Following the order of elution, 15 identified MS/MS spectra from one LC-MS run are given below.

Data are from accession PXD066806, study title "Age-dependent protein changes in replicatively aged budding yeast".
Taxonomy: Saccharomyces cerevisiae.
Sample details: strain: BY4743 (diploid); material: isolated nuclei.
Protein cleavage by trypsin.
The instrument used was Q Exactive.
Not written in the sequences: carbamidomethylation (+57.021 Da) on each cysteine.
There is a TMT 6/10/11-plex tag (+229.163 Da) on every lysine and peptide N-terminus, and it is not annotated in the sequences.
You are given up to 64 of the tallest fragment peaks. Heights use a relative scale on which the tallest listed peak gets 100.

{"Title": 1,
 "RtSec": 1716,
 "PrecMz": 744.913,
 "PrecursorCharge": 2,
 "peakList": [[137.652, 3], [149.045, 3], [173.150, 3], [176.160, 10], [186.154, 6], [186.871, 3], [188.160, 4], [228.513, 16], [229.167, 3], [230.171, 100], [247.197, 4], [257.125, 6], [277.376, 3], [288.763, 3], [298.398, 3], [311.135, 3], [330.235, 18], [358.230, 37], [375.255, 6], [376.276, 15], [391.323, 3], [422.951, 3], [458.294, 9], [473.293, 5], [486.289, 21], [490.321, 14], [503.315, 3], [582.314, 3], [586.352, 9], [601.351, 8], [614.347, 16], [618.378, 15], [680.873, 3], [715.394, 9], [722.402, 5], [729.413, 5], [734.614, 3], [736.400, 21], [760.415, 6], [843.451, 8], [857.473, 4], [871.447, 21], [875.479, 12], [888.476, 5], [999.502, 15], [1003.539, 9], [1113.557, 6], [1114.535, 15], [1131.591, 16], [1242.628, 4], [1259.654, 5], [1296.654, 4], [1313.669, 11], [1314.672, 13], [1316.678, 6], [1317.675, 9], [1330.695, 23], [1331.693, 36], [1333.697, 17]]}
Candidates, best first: {"QQQEQQNK": "almost certain, 99%"}
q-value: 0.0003
Order not fixed by the main ion series: E4-Q5
Fragment annotation:
| m/z | ion |
|---|---|
| 230.171 | whole tag |
| 257.125 | int(QQ) |
| 330.235 | a1 |
| 358.230 | b1 |
| 376.276 | y1 |
| 458.294 | a2 |
| 473.293 | y2-17 |
| 486.289 | b2 |
| 490.321 | y2 |
| 586.352 | a3 |
| 601.351 | y3-17 |
| 614.347 | b3 |
| 618.378 | y3 |
| 729.413 | y4-17 |
| 736.400 | parent-17^2 |
| 843.451 | a5 |
| 857.473 | y5-18 |
| 871.447 | b5 |
| 875.479 | y5 |
| 999.502 | b6 |
| 1003.539 | y6 |
| 1113.557 | b7 |
| 1131.591 | y7 |

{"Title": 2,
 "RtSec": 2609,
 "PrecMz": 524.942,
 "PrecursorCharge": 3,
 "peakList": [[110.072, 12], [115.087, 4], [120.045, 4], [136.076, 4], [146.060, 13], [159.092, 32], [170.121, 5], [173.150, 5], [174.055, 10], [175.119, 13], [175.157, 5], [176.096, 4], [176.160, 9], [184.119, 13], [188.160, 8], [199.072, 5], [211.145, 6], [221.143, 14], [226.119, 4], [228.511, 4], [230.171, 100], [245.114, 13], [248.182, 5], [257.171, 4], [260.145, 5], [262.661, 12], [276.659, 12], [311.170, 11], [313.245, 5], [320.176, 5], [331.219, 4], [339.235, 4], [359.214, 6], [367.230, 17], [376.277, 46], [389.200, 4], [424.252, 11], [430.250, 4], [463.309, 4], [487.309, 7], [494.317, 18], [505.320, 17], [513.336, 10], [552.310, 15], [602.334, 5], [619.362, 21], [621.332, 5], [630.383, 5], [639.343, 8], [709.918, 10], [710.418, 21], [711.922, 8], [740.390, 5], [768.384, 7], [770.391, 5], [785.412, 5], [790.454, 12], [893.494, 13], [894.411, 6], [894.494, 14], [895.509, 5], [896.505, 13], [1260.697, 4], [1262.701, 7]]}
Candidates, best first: {"HGQSEWNEK": "almost certain, 99%"}
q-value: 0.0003
Order not fixed by the main ion series: none
Fragment annotation:
| m/z | ion |
|---|---|
| 110.072 | immonium H |
| 159.092 | immonium W |
| 184.119 | b1^2 |
| 230.171 | whole tag |
| 276.659 | b3^2 |
| 311.170 | b4-18^2 |
| 320.176 | b4^2 |
| 339.235 | a1 |
| 367.230 | b1 |
| 376.277 | y1 |
| 424.252 | b2 |
| 487.309 | y2-18 |
| 505.320 | y2 |
| 552.310 | b3 |
| 602.334 | y3-17 |
| 619.362 | y3 |
| 621.332 | b4-18 |
| 639.343 | b4 |
| 740.390 | a5 |
| 768.384 | b5 |

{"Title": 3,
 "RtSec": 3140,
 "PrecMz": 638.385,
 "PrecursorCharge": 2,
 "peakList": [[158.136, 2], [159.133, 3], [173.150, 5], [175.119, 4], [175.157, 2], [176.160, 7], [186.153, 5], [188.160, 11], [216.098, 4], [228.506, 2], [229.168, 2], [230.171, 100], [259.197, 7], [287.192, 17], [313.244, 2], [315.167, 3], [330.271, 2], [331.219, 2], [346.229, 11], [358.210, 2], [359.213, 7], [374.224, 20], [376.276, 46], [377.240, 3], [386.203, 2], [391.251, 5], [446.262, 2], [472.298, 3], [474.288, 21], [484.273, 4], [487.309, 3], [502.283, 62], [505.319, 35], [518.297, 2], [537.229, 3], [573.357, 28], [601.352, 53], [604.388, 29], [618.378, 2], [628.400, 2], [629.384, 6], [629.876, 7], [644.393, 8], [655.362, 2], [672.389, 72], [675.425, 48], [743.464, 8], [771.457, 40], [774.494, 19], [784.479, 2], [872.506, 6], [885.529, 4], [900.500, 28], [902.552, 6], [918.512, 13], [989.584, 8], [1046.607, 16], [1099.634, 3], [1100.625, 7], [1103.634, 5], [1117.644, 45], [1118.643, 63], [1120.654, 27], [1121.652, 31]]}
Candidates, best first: {"GSQVAVEK": "almost certain, 99%"}
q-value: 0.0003
Order not fixed by the main ion series: none
Fragment annotation:
| m/z | ion |
|---|---|
| 216.098 | int(SQ) |
| 230.171 | whole tag |
| 259.197 | a1 |
| 287.192 | b1 |
| 315.167 | int(SQV) |
| 346.229 | a2 |
| 374.224 | b2 |
| 376.276 | y1 |
| 386.203 | int(SQVA) |
| 474.288 | a3 |
| 484.273 | b3-18 |
| 487.309 | y2-18 |
| 502.283 | b3 |
| 505.319 | y2 |
| 573.357 | a4 |
| 601.352 | b4 |
| 604.388 | y3 |
| 629.384 | parent-18^2 |
| 629.876 | parent-17^2 |
| 644.393 | a5 |
| 655.362 | b5-17 |
| 672.389 | b5 |
| 675.425 | y4 |
| 743.464 | a6 |
| 771.457 | b6 |
| 774.494 | y5 |
| 872.506 | a7 |
| 885.529 | y6-17 |
| 900.500 | b7 |
| 902.552 | y6 |
| 989.584 | y7 |

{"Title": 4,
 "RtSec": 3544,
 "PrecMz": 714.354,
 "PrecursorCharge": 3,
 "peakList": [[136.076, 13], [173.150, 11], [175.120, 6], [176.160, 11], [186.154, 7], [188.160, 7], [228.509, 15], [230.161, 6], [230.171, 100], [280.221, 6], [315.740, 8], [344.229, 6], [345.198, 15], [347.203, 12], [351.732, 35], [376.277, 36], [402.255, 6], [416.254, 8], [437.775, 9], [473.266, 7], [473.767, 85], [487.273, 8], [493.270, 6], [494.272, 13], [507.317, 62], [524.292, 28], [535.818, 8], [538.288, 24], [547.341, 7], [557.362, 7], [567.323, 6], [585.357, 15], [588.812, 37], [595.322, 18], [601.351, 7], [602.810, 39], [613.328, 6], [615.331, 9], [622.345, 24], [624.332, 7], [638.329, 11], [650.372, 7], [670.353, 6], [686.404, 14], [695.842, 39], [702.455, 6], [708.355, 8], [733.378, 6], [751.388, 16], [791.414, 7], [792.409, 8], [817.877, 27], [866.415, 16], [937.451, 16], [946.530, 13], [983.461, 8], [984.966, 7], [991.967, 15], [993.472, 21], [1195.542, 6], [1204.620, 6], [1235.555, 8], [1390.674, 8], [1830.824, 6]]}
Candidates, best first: {"KDEDEEADEDMK": "almost certain, 99%"}
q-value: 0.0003
Order not fixed by the main ion series: K1-D2
Fragment annotation:
| m/z | ion |
|---|---|
| 230.171 | whole tag |
| 351.732 | b2^2 |
| 376.277 | y1 |
| 416.254 | b3^2 |
| 473.767 | b4^2 |
| 507.317 | y2 |
| 538.288 | b5^2 |
| 602.810 | b6^2 |
| 622.345 | y3 |
| 638.329 | b7^2 |
| 695.842 | b8^2 |
| 702.455 | b2 |
| 708.355 | parent-18^3 |
| 733.378 | y4-18 |
| 751.388 | y4 |
| 817.877 | b10^2 |
| 866.415 | y5 |
| 937.451 | y6 |
| 946.530 | b4 |
| 1195.542 | y8 |
| 1204.620 | b6 |
| 1390.674 | b8 |

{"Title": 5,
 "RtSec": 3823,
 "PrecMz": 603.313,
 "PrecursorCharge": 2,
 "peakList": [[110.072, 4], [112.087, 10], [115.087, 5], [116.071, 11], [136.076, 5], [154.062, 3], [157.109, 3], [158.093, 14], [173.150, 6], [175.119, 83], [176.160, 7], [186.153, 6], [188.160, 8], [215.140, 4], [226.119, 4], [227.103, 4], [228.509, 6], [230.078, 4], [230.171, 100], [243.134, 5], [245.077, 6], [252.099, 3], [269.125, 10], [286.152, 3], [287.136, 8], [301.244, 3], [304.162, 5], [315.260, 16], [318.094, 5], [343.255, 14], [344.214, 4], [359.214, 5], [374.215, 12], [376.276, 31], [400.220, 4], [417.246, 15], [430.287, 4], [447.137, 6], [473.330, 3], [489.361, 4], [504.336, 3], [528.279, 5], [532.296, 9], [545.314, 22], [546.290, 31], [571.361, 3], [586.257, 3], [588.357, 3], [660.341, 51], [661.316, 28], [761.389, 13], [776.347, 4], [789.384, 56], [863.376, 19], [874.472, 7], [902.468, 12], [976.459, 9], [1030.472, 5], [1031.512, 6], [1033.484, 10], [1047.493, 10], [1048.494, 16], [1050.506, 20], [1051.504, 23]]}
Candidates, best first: {"ISDDELER": "almost certain, 99%"}
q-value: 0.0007
Order not fixed by the main ion series: none
Fragment annotation:
| m/z | ion |
|---|---|
| 112.087 | immonium R-17 |
| 157.109 | y1-18 |
| 158.093 | y1-17 |
| 175.119 | y1 |
| 215.140 | int(EL-28) |
| 230.171 | whole tag |
| 243.134 | int(EL) |
| 245.077 | int(DE) |
| 286.152 | y2-18 |
| 287.136 | y2-17 |
| 304.162 | y2 |
| 315.260 | a1 |
| 318.094 | int(SDD) |
| 343.255 | b1 |
| 400.220 | y3-17 |
| 417.246 | y3 |
| 430.287 | b2 |
| 447.137 | int(SDDE) |
| 528.279 | y4-18 |
| 545.314 | b3 |
| 546.290 | y4 |
| 660.341 | b4 |
| 661.316 | y5 |
| 761.389 | a5 |
| 776.347 | y6 |
| 789.384 | b5 |
| 863.376 | y7 |
| 874.472 | a6 |
| 902.468 | b6 |
| 1031.512 | b7 |

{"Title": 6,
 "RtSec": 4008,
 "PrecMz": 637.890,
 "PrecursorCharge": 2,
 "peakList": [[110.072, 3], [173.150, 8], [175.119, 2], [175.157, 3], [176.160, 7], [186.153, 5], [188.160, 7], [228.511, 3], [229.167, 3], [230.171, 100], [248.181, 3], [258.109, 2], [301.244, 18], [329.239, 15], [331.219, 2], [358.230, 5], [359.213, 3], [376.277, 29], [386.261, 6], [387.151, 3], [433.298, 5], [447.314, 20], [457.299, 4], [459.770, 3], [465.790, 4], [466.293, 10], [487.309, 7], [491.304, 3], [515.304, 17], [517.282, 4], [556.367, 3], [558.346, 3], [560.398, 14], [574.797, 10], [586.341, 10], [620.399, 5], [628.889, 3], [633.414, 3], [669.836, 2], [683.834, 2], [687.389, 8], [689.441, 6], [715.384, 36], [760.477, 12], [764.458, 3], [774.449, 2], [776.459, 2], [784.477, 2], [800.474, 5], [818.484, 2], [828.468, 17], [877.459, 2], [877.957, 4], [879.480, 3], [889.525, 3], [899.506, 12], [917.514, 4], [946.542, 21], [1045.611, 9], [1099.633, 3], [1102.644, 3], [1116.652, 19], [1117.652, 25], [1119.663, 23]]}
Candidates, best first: {"VGEAEIAK": "almost certain, 99%"}
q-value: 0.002
Order not fixed by the main ion series: none
Fragment annotation:
| m/z | ion |
|---|---|
| 230.171 | whole tag |
| 258.109 | int(GEA) |
| 301.244 | a1 |
| 329.239 | b1 |
| 376.277 | y1 |
| 386.261 | b2 |
| 387.151 | int(GEAE) |
| 447.314 | y2 |
| 487.309 | a3 |
| 515.304 | b3 |
| 558.346 | a4 |
| 560.398 | y3 |
| 586.341 | b4 |
| 628.889 | parent-18^2 |
| 687.389 | a5 |
| 689.441 | y4 |
| 715.384 | b5 |
| 760.477 | y5 |
| 800.474 | a6 |
| 828.468 | b6 |
| 889.525 | y6 |
| 899.506 | b7 |
| 946.542 | y7 |

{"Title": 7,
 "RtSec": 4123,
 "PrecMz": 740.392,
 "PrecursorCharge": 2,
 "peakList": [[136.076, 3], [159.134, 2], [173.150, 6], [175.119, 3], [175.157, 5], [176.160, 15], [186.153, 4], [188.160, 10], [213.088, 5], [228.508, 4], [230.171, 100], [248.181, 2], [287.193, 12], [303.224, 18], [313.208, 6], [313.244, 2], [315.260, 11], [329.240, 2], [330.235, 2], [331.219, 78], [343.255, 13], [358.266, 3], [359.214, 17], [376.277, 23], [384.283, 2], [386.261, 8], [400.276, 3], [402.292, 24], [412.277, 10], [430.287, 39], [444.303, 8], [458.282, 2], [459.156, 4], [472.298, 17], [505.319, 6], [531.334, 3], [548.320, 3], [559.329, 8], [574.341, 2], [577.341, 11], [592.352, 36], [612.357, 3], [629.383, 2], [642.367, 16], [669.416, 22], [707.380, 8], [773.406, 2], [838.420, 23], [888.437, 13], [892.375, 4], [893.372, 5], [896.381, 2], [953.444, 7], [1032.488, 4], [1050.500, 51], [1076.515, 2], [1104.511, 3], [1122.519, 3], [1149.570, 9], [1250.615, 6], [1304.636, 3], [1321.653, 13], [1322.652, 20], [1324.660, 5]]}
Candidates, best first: {"TVPDMDSEK": "almost certain, 99%"}
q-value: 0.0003
Order not fixed by the main ion series: none
Fragment annotation:
| m/z | ion |
|---|---|
| 213.088 | int(PD) |
| 230.171 | whole tag |
| 303.224 | a1 |
| 331.219 | b1 |
| 358.266 | y1-18 |
| 376.277 | y1 |
| 402.292 | a2 |
| 412.277 | b2-18 |
| 430.287 | b2 |
| 459.156 | int(PDMD) |
| 505.319 | y2 |
| 574.341 | y3-18 |
| 592.352 | y3 |
| 642.367 | b4 |
| 707.380 | y4 |
| 773.406 | b5 |
| 838.420 | y5 |
| 888.437 | b6 |
| 953.444 | y6 |
| 1032.488 | y7-18 |
| 1050.500 | y7 |
| 1076.515 | a8 |
| 1104.511 | b8 |
| 1149.570 | y8 |

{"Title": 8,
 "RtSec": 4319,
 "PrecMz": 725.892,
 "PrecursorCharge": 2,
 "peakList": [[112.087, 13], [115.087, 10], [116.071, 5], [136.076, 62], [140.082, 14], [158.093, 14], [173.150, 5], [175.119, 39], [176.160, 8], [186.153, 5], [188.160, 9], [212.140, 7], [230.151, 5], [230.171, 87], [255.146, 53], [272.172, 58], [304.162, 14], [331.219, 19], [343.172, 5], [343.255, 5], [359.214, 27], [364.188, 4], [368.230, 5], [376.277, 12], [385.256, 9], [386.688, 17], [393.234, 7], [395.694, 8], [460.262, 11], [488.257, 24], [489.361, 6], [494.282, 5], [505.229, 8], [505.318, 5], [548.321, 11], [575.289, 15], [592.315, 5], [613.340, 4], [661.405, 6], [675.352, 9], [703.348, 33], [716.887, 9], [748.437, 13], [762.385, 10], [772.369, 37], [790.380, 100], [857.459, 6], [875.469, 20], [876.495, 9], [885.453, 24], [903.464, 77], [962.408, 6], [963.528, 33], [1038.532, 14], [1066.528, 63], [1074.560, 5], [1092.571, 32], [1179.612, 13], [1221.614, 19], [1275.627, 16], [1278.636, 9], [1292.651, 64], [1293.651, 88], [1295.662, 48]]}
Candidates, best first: {"EESQSIYIPR": "almost certain, 99%"}
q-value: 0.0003
Order not fixed by the main ion series: none
Fragment annotation:
| m/z | ion |
|---|---|
| 112.087 | immonium R-17 |
| 136.076 | immonium Y |
| 158.093 | y1-17 |
| 175.119 | y1 |
| 230.171 | whole tag |
| 255.146 | y2-17 |
| 272.172 | y2 |
| 331.219 | a1 |
| 359.214 | b1 |
| 364.188 | int(SIY) |
| 368.230 | y3-17 |
| 385.256 | y3 |
| 460.262 | a2 |
| 488.257 | b2 |
| 548.321 | y4 |
| 575.289 | b3 |
| 661.405 | y5 |
| 675.352 | a4 |
| 703.348 | b4 |
| 716.887 | parent-18^2 |
| 748.437 | y6 |
| 762.385 | a5 |
| 772.369 | b5-18 |
| 790.380 | b5 |
| 875.469 | a6 |
| 876.495 | y7 |
| 885.453 | b6-18 |
| 903.464 | b6 |
| 963.528 | y8 |
| 1038.532 | a7 |
| 1066.528 | b7 |
| 1074.560 | y9-18 |
| 1092.571 | y9 |
| 1179.612 | b8 |

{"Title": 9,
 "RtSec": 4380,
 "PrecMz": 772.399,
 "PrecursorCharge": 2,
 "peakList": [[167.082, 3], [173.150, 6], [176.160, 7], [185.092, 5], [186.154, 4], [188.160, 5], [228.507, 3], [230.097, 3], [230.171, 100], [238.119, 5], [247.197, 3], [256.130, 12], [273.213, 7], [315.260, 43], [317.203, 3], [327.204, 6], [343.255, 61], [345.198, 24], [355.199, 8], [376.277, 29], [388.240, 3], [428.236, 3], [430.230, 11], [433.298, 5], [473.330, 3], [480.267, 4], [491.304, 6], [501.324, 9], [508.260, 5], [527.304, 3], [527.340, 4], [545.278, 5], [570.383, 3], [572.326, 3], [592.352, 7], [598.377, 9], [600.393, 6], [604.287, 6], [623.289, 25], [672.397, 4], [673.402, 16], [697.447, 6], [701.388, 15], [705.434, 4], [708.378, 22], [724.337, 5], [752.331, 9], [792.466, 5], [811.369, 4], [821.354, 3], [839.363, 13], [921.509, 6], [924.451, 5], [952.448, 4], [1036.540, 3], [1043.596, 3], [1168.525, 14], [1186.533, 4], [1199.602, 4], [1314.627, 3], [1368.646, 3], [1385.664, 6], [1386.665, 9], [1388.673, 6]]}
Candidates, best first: {"DYDESLTDK": "almost certain, 99%"}
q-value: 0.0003
Order not fixed by the main ion series: none
Fragment annotation:
| m/z | ion |
|---|---|
| 230.171 | whole tag |
| 317.203 | a1 |
| 345.198 | b1 |
| 376.277 | y1 |
| 480.267 | a2 |
| 491.304 | y2 |
| 508.260 | b2 |
| 592.352 | y3 |
| 623.289 | b3 |
| 705.434 | y4 |
| 724.337 | a4 |
| 752.331 | b4 |
| 792.466 | y5 |
| 811.369 | a5 |
| 821.354 | b5-18 |
| 839.363 | b5 |
| 921.509 | y6 |
| 924.451 | a6 |
| 952.448 | b6 |
| 1036.540 | y7 |
| 1168.525 | b8 |
| 1199.602 | y8 |

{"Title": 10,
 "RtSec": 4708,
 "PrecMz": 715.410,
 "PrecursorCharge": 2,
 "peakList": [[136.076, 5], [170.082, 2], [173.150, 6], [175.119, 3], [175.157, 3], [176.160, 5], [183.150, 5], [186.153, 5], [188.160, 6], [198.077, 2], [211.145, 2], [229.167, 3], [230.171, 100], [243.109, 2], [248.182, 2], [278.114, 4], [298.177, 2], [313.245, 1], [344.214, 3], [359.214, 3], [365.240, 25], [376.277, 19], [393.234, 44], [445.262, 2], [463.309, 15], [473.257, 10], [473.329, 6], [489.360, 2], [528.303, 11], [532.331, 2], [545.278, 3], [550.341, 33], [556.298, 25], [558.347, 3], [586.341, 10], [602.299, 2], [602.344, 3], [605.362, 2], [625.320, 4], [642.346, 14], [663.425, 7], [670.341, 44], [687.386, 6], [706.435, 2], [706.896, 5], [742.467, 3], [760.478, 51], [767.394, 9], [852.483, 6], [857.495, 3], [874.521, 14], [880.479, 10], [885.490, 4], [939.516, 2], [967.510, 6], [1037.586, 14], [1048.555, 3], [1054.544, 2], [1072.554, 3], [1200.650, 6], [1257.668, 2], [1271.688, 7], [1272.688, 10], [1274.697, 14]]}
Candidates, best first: {"YYNPISSK": "almost certain, 99%"}
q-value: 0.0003
Order not fixed by the main ion series: none
Fragment annotation:
| m/z | ion |
|---|---|
| 136.076 | immonium Y |
| 183.150 | int(PI-28) |
| 211.145 | int(PI) |
| 230.171 | whole tag |
| 278.114 | int(YN) |
| 298.177 | int(PIS) |
| 365.240 | a1 |
| 376.277 | y1 |
| 393.234 | b1 |
| 463.309 | y2 |
| 528.303 | a2 |
| 532.331 | y3-18 |
| 550.341 | y3 |
| 556.298 | b2 |
| 642.346 | a3 |
| 663.425 | y4 |
| 670.341 | b3 |
| 706.896 | parent-17^2 |
| 742.467 | y5-18 |
| 760.478 | y5 |
| 767.394 | b4 |
| 852.483 | a5 |
| 857.495 | y6-17 |
| 874.521 | y6 |
| 880.479 | b5 |
| 939.516 | a6 |
| 967.510 | b6 |
| 1037.586 | y7 |
| 1054.544 | b7 |

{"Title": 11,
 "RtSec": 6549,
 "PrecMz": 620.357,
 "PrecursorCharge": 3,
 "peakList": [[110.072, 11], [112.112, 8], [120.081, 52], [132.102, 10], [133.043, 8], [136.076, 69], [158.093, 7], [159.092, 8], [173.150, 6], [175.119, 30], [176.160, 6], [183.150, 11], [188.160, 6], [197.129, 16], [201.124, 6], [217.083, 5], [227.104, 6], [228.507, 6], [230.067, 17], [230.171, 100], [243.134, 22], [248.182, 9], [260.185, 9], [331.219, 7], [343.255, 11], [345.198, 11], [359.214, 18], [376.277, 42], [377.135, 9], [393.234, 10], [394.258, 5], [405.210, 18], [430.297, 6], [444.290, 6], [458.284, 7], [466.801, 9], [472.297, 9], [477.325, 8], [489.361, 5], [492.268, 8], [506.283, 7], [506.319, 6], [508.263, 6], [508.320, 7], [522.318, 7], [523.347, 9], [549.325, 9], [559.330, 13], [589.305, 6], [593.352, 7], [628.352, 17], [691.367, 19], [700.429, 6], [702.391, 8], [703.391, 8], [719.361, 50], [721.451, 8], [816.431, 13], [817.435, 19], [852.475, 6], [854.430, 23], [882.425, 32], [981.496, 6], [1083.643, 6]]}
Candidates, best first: {"EETLNPIIQDTK": "highly likely, 90%"}
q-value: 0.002
Order not fixed by the main ion series: E2-T3, P6-D10
Fragment annotation:
| m/z | ion |
|---|---|
| 230.171 | whole tag |
| 331.219 | a1 |
| 359.214 | b1 |
| 376.277 | y1 |
| 477.325 | y2 |
| 522.318 | y7^2 |
| 589.305 | b3 |
| 702.391 | b4 |
| 816.431 | b5 |

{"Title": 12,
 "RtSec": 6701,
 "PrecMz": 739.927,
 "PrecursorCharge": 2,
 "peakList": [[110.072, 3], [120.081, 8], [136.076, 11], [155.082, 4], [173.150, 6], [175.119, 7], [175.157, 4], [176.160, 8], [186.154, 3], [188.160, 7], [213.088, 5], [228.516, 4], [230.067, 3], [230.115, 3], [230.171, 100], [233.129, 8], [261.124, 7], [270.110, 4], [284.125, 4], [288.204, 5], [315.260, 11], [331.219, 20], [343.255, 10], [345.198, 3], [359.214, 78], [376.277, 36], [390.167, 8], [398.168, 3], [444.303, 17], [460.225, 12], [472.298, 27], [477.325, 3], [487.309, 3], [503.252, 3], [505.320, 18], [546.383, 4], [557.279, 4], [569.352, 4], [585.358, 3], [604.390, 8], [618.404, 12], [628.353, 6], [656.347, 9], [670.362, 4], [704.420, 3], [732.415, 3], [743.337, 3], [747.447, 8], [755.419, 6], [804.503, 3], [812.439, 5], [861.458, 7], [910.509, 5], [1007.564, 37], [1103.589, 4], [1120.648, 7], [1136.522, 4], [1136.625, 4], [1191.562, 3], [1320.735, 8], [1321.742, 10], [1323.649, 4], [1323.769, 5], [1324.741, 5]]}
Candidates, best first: {"EIPYELEK": "almost certain, 99%"}
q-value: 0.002
Order not fixed by the main ion series: none
Fragment annotation:
| m/z | ion |
|---|---|
| 136.076 | immonium Y |
| 230.171 | whole tag |
| 233.129 | int(PY-28) |
| 261.124 | int(PY) |
| 331.219 | a1 |
| 359.214 | b1 |
| 376.277 | y1 |
| 390.167 | int(PYE) |
| 444.303 | a2 |
| 472.298 | b2 |
| 487.309 | y2-18 |
| 503.252 | int(IPYE) |
| 505.320 | y2 |
| 569.352 | b3 |
| 618.404 | y3 |
| 704.420 | a4 |
| 732.415 | b4 |
| 747.447 | y4 |
| 861.458 | b5 |
| 910.509 | y5 |
| 1007.564 | y6 |
| 1103.589 | b7 |
| 1120.648 | y7 |

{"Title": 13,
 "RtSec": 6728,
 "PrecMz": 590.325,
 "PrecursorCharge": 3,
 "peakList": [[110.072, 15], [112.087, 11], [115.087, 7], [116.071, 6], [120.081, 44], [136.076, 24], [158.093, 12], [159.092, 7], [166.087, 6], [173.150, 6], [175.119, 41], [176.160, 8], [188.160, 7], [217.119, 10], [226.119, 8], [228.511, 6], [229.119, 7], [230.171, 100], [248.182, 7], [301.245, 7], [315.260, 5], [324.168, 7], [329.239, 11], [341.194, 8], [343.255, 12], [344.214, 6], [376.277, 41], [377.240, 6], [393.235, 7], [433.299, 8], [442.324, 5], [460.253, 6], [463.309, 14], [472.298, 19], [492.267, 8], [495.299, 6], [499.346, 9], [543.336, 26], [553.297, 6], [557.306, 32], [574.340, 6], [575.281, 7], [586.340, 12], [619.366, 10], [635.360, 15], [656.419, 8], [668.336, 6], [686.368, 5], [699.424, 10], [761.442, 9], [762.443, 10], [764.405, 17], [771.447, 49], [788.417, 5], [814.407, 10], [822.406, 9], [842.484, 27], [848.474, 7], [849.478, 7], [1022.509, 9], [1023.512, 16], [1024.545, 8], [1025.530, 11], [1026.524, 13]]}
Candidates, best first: {"VIGFDSVDDESK": "highly likely, 90%"}
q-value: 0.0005
Order not fixed by the main ion series: F4-D5, D8-E10
Fragment annotation:
| m/z | ion |
|---|---|
| 120.081 | immonium F |
| 230.171 | whole tag |
| 301.245 | a1 |
| 329.239 | b1 |
| 376.277 | y1 |
| 442.324 | b2 |
| 463.309 | y2 |
| 499.346 | b3 |
| 574.340 | y3-18 |
| 761.442 | b5 |
| 822.406 | y5 |
| 848.474 | b6 |
| 849.478 | b6 isotope |

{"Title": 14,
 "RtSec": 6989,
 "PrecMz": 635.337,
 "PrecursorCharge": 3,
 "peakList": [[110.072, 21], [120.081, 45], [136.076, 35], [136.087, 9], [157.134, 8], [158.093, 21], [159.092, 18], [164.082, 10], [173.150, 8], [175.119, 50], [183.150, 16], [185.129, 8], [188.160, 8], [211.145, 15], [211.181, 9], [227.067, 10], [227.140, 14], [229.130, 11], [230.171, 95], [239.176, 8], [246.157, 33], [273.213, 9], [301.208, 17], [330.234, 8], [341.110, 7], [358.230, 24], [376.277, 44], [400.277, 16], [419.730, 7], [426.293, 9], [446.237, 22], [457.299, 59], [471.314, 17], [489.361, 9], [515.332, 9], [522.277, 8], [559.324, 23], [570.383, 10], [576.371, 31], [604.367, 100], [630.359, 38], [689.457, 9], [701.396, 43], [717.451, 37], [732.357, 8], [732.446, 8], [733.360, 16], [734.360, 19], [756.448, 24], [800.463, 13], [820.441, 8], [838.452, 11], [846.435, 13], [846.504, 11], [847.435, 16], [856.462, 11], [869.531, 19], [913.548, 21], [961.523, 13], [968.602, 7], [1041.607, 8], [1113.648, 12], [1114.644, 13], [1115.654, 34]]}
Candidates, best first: {"AVGFIEDNQAAIAEAR": "almost certain, 99%"}
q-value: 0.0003
Order not fixed by the main ion series: E6-D7, N8-Q9, A13-E14
Fragment annotation:
| m/z | ion |
|---|---|
| 120.081 | immonium F |
| 157.134 | int(AI-28) |
| 158.093 | y1-17 |
| 175.119 | y1 |
| 185.129 | int(AI) |
| 229.130 | y2-17 |
| 230.171 | whole tag |
| 246.157 | y2 |
| 273.213 | a1 |
| 301.208 | b1 |
| 400.277 | b2 |
| 446.237 | y4 |
| 457.299 | b3 |
| 559.324 | y5 |
| 576.371 | a4 |
| 604.367 | b4 |
| 630.359 | y6 |
| 689.457 | a5 |
| 701.396 | y7 |
| 717.451 | b5 |
| 961.523 | b7 |

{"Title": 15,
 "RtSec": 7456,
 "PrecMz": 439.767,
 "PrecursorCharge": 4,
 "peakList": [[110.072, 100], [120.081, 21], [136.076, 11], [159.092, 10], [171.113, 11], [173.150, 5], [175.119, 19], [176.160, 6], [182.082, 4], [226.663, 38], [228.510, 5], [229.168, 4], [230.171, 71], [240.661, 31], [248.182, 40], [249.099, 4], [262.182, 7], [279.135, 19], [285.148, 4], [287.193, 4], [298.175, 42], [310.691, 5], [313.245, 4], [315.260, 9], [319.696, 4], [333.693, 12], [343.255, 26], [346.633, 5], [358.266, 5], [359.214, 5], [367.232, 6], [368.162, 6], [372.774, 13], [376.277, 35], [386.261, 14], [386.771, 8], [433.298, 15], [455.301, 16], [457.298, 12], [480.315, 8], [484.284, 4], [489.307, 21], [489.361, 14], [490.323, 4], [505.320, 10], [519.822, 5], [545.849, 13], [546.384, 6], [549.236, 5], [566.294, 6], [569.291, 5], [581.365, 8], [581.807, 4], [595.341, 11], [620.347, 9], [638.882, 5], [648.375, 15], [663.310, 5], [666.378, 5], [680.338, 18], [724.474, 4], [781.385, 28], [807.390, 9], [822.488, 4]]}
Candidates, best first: {"LHDALKDEK": "almost certain, 99%"}
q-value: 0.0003
Order not fixed by the main ion series: none
Fragment annotation:
| m/z | ion |
|---|---|
| 110.072 | immonium H |
| 230.171 | whole tag |
| 240.661 | b2^2 |
| 298.175 | b3^2 |
| 315.260 | a1 |
| 333.693 | b4^2 |
| 343.255 | b1 |
| 358.266 | y1-18 |
| 376.277 | y1 |
| 480.315 | b2 |
| 489.307 | y4^2 |
| 505.320 | y2 |
| 545.849 | y5^2 |
| 581.365 | y6^2 |
| 595.341 | b3 |
| 620.347 | y3 |
| 638.882 | y7^2 |
| 648.375 | b4-18 |
| 666.378 | b4 |